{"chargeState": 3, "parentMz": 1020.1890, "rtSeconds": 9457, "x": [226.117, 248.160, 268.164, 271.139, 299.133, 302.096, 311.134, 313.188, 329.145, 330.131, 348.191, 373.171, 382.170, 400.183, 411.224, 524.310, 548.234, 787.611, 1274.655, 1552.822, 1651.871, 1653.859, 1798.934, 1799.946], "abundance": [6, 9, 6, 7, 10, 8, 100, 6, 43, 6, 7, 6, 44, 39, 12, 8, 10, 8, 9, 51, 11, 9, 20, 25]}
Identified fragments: y2 +TK = 248.160 | y3 +Y = 411.224 | y4 +L = 524.310 | y13 = 1552.822 | y14 +V = 1651.871 | y15 +F = 1798.934 | b3 +EAQ = 329.145 | b4 +A = 400.183 | b3-H2O = 311.134 | b4-H2O = 382.170 | AQA internal = 271.139 | ADD internal = 302.096 | QAI internal = 313.188 | DDV internal = 330.131 | FSL internal = 348.191 | y15+i = 1799.946
Rank 1: EAQAIADDVFSLFVSEEVDKVELLYTK (confidence 90%)
Error: +0.6 ppm
Intensity explained: 86%
Backbone bonds with an ion: 8 of 26
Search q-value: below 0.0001

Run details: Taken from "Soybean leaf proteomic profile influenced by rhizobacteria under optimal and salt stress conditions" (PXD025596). The sample under study is from Glycine max. Conditions of this sample: material: leaf; setting: growth chamber, vermiculite; time: 28 days after planting. The digesting enzyme was trypsin. Which instrument? Q Exactive HF.